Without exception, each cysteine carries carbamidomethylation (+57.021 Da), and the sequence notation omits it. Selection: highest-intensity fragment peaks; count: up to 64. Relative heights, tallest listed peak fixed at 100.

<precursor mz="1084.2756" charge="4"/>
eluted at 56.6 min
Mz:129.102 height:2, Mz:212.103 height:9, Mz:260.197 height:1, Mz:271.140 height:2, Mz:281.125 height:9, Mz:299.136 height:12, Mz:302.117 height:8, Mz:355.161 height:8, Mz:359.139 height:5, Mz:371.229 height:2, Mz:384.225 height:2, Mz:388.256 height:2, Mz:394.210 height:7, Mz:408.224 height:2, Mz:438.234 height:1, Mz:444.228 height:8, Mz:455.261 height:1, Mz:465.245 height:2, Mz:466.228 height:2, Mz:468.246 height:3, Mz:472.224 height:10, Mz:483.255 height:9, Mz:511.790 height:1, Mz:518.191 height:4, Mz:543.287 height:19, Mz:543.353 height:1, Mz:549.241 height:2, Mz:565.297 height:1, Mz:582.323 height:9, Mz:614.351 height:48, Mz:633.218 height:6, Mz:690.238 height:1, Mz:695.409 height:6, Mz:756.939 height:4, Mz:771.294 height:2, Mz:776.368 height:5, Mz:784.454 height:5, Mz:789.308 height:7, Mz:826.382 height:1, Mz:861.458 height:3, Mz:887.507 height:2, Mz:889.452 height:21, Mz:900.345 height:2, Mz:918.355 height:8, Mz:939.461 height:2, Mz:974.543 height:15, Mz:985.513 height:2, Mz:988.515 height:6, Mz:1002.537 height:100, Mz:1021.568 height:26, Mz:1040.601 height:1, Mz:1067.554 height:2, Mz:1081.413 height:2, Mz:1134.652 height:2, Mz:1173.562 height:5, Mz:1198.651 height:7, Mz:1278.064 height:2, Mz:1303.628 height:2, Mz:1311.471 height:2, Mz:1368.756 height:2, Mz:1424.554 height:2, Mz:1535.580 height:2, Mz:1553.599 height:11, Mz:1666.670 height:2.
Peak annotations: [(129.10, "y1-H2O"), (212.10, "internal PN"), (260.20, "y2"), (281.13, "internal PNS-H2O"), (299.14, "internal PNS"), (302.12, "internal PGM[Oxidation]"), (355.16, "internal PEQ"), (359.14, "internal PGM[Oxidation]G"), (371.23, "y3-NH3"), (388.26, "y3"), (455.26, "internal NLNL"), (468.25, "internal IPEQ"), (472.22, "internal PGM[Oxidation]GI"), (483.26, "internal PNSLA"), (518.19, "internal PGM[Oxidation]SE"), (543.29, "y10++"), (549.24, "b4"), (582.32, "internal PNSLAV"), (614.35, "y5"), (633.22, "internal PGM[Oxidation]SED"), (776.37, "b6"), (784.45, "y7"), (861.46, "a7"), (889.45, "b7"), (974.54, "a8"), (985.51, "b8-NH3"), (988.52, "y9"), (1002.54, "b8"), (1021.57, "y10-CH4SO"), (1067.55, "y10-H2O"), (1134.65, "y11-CH4SO"), (1198.65, "y11"), (1278.06, "b22++"), (1368.76, "y13")]
Ranked matches:
1. DRYNLNLLPGM[Oxidation]SEDGVEYDDLEPNSLAVIPGM[Oxidation]GIPEQLK - very likely, 90%
Mods: oxidation on M11 and oxidation on M32
Error: -0.9 ppm
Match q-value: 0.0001
Order taken from the database: D1-N4, L5-N6, P9-E22, P23-L26, A27-V28, G31-M32, G33-I34, P35-E36, L38-K39

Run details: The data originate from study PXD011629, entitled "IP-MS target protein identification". Conditions of this sample: material: SDS-PAGE gel band of immunoprecipitate; treatment: immunoprecipitation with monoclonal antibody; extract: antibody pull-down, in-gel digest. Protease used: trypsin. The method of fragmentation was HCD.